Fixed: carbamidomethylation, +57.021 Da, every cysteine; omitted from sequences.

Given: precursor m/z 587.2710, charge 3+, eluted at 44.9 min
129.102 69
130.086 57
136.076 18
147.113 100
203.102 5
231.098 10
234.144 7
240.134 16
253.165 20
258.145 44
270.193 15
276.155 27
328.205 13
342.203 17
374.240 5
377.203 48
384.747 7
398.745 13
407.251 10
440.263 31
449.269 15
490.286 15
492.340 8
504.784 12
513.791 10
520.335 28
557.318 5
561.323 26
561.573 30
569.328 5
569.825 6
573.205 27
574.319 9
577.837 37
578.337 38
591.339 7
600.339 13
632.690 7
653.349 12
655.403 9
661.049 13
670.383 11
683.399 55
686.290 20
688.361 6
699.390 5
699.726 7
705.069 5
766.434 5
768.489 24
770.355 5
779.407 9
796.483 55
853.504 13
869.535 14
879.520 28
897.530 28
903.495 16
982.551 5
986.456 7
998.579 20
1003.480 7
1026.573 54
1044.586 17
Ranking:
1. [Carbamyl]-YHDNIASNNNAENLK	0.85
Modifications: carbamylation on the N-terminus; Formula: C72H110N24O28; Precursor mass error: -0.5 ppm; Explained intensity: 26%; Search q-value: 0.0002; Residues the ladder does not order: Y1-N4, S7-N9, A11-E12, N13-L14
Fragment assignments: y1 = 147.113; y3 = 374.240; y5 = 574.319; y6 = 688.361; y9 = 1003.480; b4 = 573.205; b5 = 686.290; y1-H2O = 129.102; y1-NH3 = 130.086; y9-NH3 = 986.456; imm Y = 136.076

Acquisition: Digested with trypsin. Tandem mass spectra were obtained on Orbitrap Exploris 480 by means of HCD fragmentation.